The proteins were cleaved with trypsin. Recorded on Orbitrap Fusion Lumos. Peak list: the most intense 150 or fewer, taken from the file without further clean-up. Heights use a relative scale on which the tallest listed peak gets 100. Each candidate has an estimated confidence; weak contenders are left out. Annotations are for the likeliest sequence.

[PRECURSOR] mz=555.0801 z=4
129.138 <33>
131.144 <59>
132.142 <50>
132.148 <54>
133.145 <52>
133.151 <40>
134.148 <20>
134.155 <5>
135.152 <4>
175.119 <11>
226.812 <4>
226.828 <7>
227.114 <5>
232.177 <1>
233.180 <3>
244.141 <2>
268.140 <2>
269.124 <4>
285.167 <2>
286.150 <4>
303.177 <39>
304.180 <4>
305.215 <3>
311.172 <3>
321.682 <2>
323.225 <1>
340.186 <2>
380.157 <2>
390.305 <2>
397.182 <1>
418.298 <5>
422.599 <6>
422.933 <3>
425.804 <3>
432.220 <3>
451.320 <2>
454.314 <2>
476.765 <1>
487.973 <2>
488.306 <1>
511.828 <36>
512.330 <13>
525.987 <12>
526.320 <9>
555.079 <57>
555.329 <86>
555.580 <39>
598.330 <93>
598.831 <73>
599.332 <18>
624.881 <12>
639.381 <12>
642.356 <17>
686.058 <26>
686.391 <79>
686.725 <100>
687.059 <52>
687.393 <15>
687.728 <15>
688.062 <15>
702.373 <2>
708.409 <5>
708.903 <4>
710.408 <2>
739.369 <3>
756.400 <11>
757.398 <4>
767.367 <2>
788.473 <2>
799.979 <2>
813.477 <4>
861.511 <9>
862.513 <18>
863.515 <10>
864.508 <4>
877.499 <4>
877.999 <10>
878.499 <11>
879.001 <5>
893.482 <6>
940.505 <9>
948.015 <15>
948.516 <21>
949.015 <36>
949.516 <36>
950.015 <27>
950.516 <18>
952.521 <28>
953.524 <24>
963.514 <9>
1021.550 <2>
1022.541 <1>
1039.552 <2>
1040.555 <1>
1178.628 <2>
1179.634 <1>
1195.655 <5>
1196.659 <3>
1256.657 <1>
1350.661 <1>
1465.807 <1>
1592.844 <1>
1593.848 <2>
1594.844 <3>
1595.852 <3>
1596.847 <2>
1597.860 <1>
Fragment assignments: 129.14 reporter ion | 131.14 reporter ion | 132.14 reporter ion | 132.15 reporter ion | 133.15 reporter ion | 133.15 reporter ion | 134.15 reporter ion | 134.16 reporter ion | 135.15 reporter ion | 175.12 y1 | 244.14 int. SR | 285.17 y2-H2O | 286.15 y2-NH3 | 303.18 y2 | 304.18 y2 13C | 305.22 tag ion | 311.17 int. PVN | 321.68 y5++ | 340.19 int. PLE | 390.31 a1 | 418.30 b1 | 422.60 b6+++ | 422.93 b6+++ 13C | 425.80 b2++ | 432.22 y3 | 454.31 b3++ | 476.77 y8++ | 487.97 b8+++ | 488.31 b8+++ 13C | 511.83 b4++ | 512.33 b4++ 13C | 525.99 b9+++ | 526.32 b9+++ 13C | 555.08 precursor++++ | 555.33 precursor++++ 13C | 555.58 precursor++++ 13C2 | 598.33 y10++ | 598.83 y10++ 13C | 599.33 y10++ 13C2 | 624.88 b6-NH3++ | 642.36 y5 | 739.37 y6-NH3 | 756.40 y6 | 757.40 y6 13C | 788.47 b9++ | 952.52 y8 | 953.52 y8 13C | 1178.63 y10-NH3 | 1179.63 y10-NH3 13C | 1195.66 y10 | 1196.66 y10 13C
Potential peptides:
1. (+304.21)-LK(+304.21)GDSRPVNPLEQR (prob. 99%)
Chemical formula: C84[13C]14H167N25[15N]4O28 | Calculated monoisotopic mass: 2216.2886 Da | Share of listed intensity explained: 60% | Backbone bonds with an ion: 10 of 13 | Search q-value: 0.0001 | Precursor neutral mass: 2216.291 Da | Stretches of unproven order: S5-R6, P7-V8, P10-L11